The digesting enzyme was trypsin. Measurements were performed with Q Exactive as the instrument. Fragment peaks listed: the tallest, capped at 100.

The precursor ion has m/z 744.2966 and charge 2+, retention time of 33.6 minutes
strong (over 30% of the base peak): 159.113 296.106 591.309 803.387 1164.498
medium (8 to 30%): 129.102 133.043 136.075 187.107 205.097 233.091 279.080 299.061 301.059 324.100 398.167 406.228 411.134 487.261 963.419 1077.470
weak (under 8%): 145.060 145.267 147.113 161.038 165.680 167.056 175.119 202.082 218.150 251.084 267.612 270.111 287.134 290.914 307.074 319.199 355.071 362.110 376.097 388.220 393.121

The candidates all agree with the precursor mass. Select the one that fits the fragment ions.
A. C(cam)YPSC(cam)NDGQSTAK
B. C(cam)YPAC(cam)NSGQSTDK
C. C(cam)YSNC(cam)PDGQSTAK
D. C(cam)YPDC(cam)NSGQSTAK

C
Matched fragment ions of the b and y series: 7 for A, 3 for B, 11 for C and 7 for D.

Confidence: 0.99
Ions assigned:
- 129.102: y1-H2O
- 133.043: a1
- 136.075: Imm-Y
- 147.113: y1
- 202.082: int. SN
- 218.150: y2
- 296.106: a2
- 319.199: y3
- 324.100: b2
- 362.110: int. SNC(cam)
- 388.220: y4-H2O
- 393.121: b3-H2O
- 398.167: int. PDGQ
- 406.228: y4
- 411.134: b3
- 591.309: y6
- 803.387: y8
- 963.419: y9
- 1077.470: y10
- 1164.498: y11